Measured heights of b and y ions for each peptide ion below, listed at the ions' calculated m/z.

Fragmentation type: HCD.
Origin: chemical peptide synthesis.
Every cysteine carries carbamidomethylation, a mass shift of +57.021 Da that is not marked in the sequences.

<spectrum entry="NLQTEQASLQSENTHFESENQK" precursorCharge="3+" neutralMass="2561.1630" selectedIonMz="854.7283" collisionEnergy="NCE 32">
<peak_mz>138.089 147.113 228.134 275.171 356.193 389.214 457.241 509.733 518.257 560.257 586.283 605.289 617.278 681.800 714.342 725.316 734.332 785.379 789.345 845.887 881.400 889.403 924.922 988.951 1018.459 1053.472 1087.485 1103.996 1119.506 1168.025 1233.549 1362.592 1449.624 1577.683 1690.767 1777.799 1848.836</peak_mz>
<height>4.0 23.0 97.0 20.0 100.0 49.0 26.0 15.0 16.0 6.0 8.0 63.0 12.0 8.0 6.0 41.0 57.0 6.0 36.0 47.0 96.0 83.0 63.0 22.0 58.0 37.0 10.0 51.0 28.0 9.0 33.0 21.0 74.0 23.0 11.0 14.0 8.0</height>
<label>"y2^2" "y1" "b2" "y2" "b3" "y3" "b4" "y8^2" "y4" "y9^2" "b5" "y5" "y10^2" "y11^2" "b6" "y12^2" "y6" "b7" "y13^2" "y14^2" "y7" "y15^2" "y16^2" "y17^2" "y8" "y18^2" "b19^2" "y19^2" "y9" "y20^2" "y10" "y11" "y12" "y13" "y14" "y15" "y16"</label>
</spectrum>

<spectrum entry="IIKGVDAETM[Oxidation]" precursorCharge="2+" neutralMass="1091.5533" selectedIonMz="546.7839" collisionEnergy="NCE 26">
<peak_mz>166.053 227.175 267.101 355.270 396.144 412.292 413.737 464.261 467.181 490.242 511.360 582.208 626.387 697.424 738.297 826.467 866.392 927.515 979.477</peak_mz>
<height>85.0 20.0 100.0 3.0 6.0 4.0 2.0 4.0 7.0 2.0 21.0 11.0 14.0 13.0 9.0 50.0 62.0 40.0 12.0</height>
<label>"y1" "b2" "y2" "b3" "y3" "b4" "b8^2" "b9^2" "y4" "y9^2" "b5" "y5" "b6" "b7" "y7" "b8" "y8" "b9" "y9"</label>
</spectrum>

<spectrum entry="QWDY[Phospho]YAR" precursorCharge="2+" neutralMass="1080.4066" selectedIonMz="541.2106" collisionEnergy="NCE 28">
<peak_mz>175.119 246.156 315.145 384.142 409.219 477.181 652.249 767.276 953.355</peak_mz>
<height>18.0 20.0 2.0 16.0 30.0 4.0 36.0 100.0 11.0</height>
<label>"y1" "y2" "b2" "y5^2" "y3" "y6^2" "y4" "y5" "y6"</label>
</spectrum>

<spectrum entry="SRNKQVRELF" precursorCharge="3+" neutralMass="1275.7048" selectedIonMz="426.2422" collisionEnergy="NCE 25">
<peak_mz>166.086 307.672 435.257 486.278 499.778 556.320 564.314 663.382 791.441</peak_mz>
<height>40.0 10.0 5.0 30.0 30.0 100.0 15.0 30.0 10.0</height>
<label>"y1" "b5^2" "b7^2" "b4" "b8^2" "b9^2" "y4" "y5" "y6"</label>
</spectrum>

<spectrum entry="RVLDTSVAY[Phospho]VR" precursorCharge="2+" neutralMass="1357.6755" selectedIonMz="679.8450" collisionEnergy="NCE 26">
<peak_mz>175.119 256.177 274.187 369.261 484.288 517.217 585.336 588.254 672.367 687.323 771.436 774.355 842.473 875.402 990.429 1085.503 1103.513 1184.571 1202.582</peak_mz>
<height>25.0 9.0 8.0 9.0 97.0 4.0 4.0 11.0 5.0 4.0 12.0 8.0 16.0 100.0 11.0 15.0 13.0 21.0 9.0</height>
<label>"y1" "b2" "y2" "b3" "b4" "y3" "b5" "y4" "b6" "y5" "b7" "y6" "b8" "y7" "y8" "b9" "y9" "b10" "y10"</label>
</spectrum>

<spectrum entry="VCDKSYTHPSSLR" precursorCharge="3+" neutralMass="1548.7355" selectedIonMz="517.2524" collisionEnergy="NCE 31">
<peak_mz>175.119 260.106 280.164 348.693 375.133 375.235 462.267 496.219 524.265 559.320 588.312 645.826 696.379 725.841 797.426 854.371 960.490 991.430 1047.522</peak_mz>
<height>13.0 13.0 30.0 7.0 3.0 4.0 15.0 13.0 12.0 100.0 16.0 32.0 11.0 38.0 10.0 8.0 6.0 7.0 8.0</height>
<label>"y1" "b2" "y5^2" "y6^2" "b3" "y3" "y4" "b8^2" "y9^2" "y5" "y10^2" "y11^2" "y6" "y12^2" "y7" "b7" "y8" "b8" "y9"</label>
</spectrum>

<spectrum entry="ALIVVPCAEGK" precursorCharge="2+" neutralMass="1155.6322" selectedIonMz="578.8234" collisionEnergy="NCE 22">
<peak_mz>185.128 204.134 298.213 333.177 380.687 397.281 404.214 486.763 496.349 543.305 564.245 661.297 760.366 824.470 859.434 953.512 972.518</peak_mz>
<height>31.0 2.0 42.0 2.0 2.0 38.0 1.0 41.0 25.0 2.0 2.0 100.0 56.0 1.0 77.0 1.0 33.0</height>
<label>"b2" "y2" "b3" "y3" "y7^2" "b4" "y4" "y9^2" "b5" "y10^2" "y5" "y6" "y7" "b8" "y8" "b9" "y9"</label>
</spectrum>

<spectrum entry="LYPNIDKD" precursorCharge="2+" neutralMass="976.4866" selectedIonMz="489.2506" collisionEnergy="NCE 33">
<peak_mz>262.140 277.155 351.177 377.167 432.709 490.251 604.294 701.346 864.410</peak_mz>
<height>13.0 14.0 55.0 19.0 6.0 15.0 24.0 100.0 7.0</height>
<label>"y2" "b2" "y6^2" "y3" "y7^2" "y4" "y5" "y6" "y7"</label>
</spectrum>

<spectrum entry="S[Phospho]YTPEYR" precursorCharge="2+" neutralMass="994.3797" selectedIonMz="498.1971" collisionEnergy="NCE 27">
<peak_mz>175.119 282.642 331.069 333.166 338.182 432.117 467.225 564.278 665.325</peak_mz>
<height>10.0 13.0 13.0 4.0 23.0 12.0 12.0 100.0 23.0</height>
<label>"y1" "y4^2" "b2" "y5^2" "y2" "b3" "y3" "y4" "y5"</label>
</spectrum>

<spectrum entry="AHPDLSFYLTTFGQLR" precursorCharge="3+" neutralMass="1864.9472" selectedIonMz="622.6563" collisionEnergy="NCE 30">
<peak_mz>175.119 209.103 288.203 310.679 361.203 384.687 416.262 421.183 466.219 473.283 522.761 534.267 573.285 620.352 623.335 697.343 721.399 768.367 822.447 931.431 935.531 1044.515 1098.594</peak_mz>
<height>11.0 69.0 3.0 3.0 2.0 2.0 10.0 2.0 13.0 83.0 8.0 8.0 2.0 96.0 29.0 3.0 72.0 56.0 100.0 82.0 24.0 18.0 3.0</height>
<label>"y1" "b2" "y2" "y5^2" "y6^2" "b7^2" "y3" "b4" "b8^2" "y4" "b9^2" "b5" "b10^2" "y5" "y10^2" "b12^2" "y6" "b7" "y7" "b8" "y8" "b9" "y9"</label>
</spectrum>

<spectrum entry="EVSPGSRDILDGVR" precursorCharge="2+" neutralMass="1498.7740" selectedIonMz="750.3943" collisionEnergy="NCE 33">
<peak_mz>175.119 229.118 316.150 331.209 357.182 446.236 559.320 592.823 636.339 672.404 685.873 713.358 787.431 828.385 941.469 1054.553 1169.580 1226.601 1325.670</peak_mz>
<height>25.0 7.0 2.0 100.0 2.0 3.0 3.0 10.0 5.0 12.0 23.0 2.0 4.0 10.0 3.0 2.0 43.0 3.0 4.0</height>
<label>"y1" "b2" "b3" "y3" "b7^2" "y4" "y5" "y11^2" "y12^2" "y6" "y13^2" "b7" "y7" "b8" "b9" "b10" "b11" "b12" "b13"</label>
</spectrum>

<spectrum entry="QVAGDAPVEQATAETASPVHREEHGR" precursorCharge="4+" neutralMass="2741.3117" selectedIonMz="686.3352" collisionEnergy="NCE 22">
<peak_mz>228.134 299.171 498.242 542.257 558.786 559.608 583.287 602.302 625.973 637.821 668.988 688.345 734.361 738.378 752.866 758.040 788.385 796.383 815.390 838.909 839.069 867.421 874.427 938.456 1002.978</peak_mz>
<height>21.4 7.1 10.7 10.7 7.1 10.7 7.1 17.9 7.1 17.9 7.1 28.6 100.0 10.7 46.4 32.2 35.7 10.7 21.4 46.4 50.0 3.6 21.4 7.1 7.1</height>
<label>"b2" "b3" "y4" "b6" "y9^2" "y15^3" "y16^3" "y10^2" "y17^3" "y11^2" "y18^3" "y12^2" "y20^3" "b8" "y13^2" "y21^3" "y14^2" "y22^3" "y23^3" "y15^2" "y24^3" "b9" "y16^2" "y17^2" "y18^2"</label>
</spectrum>

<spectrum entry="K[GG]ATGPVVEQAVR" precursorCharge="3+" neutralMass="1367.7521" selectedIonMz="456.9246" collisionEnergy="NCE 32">
<peak_mz>175.119 274.187 285.156 314.182 345.224 415.230 472.251 473.283 569.304 602.326 668.373 701.394 767.441 800.462</peak_mz>
<height>33.0 10.0 6.0 6.0 26.0 7.0 72.0 57.0 11.0 100.0 69.0 60.0 11.0 10.0</height>
<label>"y1" "y2" "b5^2" "b2" "y3" "b3" "b4" "y4" "b5" "y5" "b6" "y6" "b7" "y7"</label>
</spectrum>